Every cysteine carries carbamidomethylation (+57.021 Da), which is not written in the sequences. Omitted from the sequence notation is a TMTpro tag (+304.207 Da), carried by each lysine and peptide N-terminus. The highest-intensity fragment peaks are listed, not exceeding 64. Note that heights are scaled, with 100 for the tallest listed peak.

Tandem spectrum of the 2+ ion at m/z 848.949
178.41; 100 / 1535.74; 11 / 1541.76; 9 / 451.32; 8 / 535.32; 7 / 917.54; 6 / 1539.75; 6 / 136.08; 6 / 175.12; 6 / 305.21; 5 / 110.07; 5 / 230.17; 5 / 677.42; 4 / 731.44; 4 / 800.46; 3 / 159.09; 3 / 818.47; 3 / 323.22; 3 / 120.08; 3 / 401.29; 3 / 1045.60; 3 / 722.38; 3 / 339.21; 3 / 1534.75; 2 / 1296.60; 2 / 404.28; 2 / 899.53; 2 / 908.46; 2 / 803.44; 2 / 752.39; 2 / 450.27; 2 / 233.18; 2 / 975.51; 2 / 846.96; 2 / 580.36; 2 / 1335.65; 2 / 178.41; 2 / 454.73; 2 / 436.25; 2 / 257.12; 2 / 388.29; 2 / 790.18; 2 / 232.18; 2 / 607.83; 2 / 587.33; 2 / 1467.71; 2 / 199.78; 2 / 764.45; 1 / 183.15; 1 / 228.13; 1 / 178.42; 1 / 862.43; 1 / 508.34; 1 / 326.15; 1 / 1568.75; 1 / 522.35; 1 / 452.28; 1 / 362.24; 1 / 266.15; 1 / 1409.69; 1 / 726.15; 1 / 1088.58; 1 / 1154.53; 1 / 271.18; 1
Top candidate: GCSLWCVELIR (confidence 0.90)
Molecular formula: C68[13C]7H122N18[15N]2O20S2
Theoretical neutral mass: 1695.8761 Da
Intensity explained: 12%
Cleavages seen: 7 of 10
From protein: Queuosine 5'-phosphate N-glycosylase/hydrolase (QNG1, Q5T6V5)
Residues: 280-290
Neutral mass: 1695.883 Da
Order not shown by the fragments: C2-S3, C6-E8
Assignments:
159.09: W immonium
175.12: y1
271.18: y2-NH3
305.21: cleaved tag
362.24: b1
401.29: y3
722.38: b4
908.46: b5
975.51: y7
1088.58: y8
1296.60: b8
1335.65: y10
1409.69: b9

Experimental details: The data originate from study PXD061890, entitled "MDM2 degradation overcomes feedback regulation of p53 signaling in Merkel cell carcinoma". The specimen is from Homo sapiens. Peptides were generated by digestion with trypsin. Fragmentation: HCD; instrument: Orbitrap Fusion Lumos.